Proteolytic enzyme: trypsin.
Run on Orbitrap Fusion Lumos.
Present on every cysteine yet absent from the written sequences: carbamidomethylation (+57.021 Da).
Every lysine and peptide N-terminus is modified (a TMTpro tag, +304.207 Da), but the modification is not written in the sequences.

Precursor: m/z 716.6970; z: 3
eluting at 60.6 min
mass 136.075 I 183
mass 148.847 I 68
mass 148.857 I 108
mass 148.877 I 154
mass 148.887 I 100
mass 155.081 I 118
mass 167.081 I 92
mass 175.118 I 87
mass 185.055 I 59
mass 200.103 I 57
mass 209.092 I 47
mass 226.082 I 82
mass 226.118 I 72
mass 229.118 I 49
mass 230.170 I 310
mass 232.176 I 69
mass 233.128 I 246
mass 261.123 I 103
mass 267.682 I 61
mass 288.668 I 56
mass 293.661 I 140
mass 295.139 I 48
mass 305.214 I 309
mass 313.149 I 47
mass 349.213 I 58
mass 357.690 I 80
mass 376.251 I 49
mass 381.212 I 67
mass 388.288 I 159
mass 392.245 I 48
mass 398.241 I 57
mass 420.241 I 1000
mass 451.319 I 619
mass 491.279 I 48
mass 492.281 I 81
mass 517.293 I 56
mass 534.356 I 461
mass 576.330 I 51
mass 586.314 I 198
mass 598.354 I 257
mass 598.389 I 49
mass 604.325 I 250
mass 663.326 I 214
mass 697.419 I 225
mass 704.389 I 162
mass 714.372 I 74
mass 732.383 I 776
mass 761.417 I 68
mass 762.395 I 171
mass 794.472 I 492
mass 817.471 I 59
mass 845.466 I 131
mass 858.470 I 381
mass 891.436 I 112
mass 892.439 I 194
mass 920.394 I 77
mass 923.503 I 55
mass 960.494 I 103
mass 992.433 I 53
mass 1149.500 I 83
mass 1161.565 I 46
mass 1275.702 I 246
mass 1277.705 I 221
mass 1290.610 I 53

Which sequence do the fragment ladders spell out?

From precursor m/z 716.6970 and charge 3+, the neutral mass comes to 2147.069 Da.

Beginning at water plus a proton (19.018), read the y ions from the C-terminus:
y1 451.319: +432.301 = K(+304.21)
y2 598.354: +147.035 = M(+15.99)
y3 761.417: +163.063 = Y
y4 858.470: +97.053 = P
What is left from the last y ion to MH+: 1289.61 = a gap (residues unknown)

The b series is read from the N-terminus and starts from a proton (1.007):
b1 420.241: +419.234 = D with the terminal +304.21
b2 517.293: +97.052 = P
b3 604.325: +87.032 = S
b4 732.383: +128.058 = Q
b5 845.466: +113.083 = L/I
b6 960.494: +115.028 = D
b8 1161.565: +201.071 = a gap that fits N + S (order open)
b9 1290.610: +129.045 = E

That gives DPSQLD<gap 201.071>EPYM[Oxidation]K; these steps do not settle the rest. Mass does not tell L from I, so L stands for either.

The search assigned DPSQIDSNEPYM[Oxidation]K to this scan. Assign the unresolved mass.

201.071: SN, 201.075 by calculation
Whole peptide: calculated 2147.070 Da, measured 2147.069.

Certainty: 99%
Matched peaks: 451.319 y1; 598.354 y2; 761.417 y3; 381.212 y3 2+; 858.470 y4; 420.241 b1; 517.293 b2; 604.325 b3; 732.383 b4; 845.466 b5; 960.494 b6; 1161.565 b8; 1290.610 b9; 534.356 y2-CH4SO; 697.419 y3-CH4SO; 349.213 y3-CH4SO 2+; 794.472 y4-CH4SO; 586.314 b3-H2O; 714.372 b4-H2O; 392.245 a1; 576.330 a3; 704.389 a4; 817.471 a5; 229.118 int(ID); 233.128 int(PY-CO); 261.123 int(PY); 295.139 int(PSQ-H2O); 313.149 int(PSQ); 136.075 imm Y; 305.214 intact tag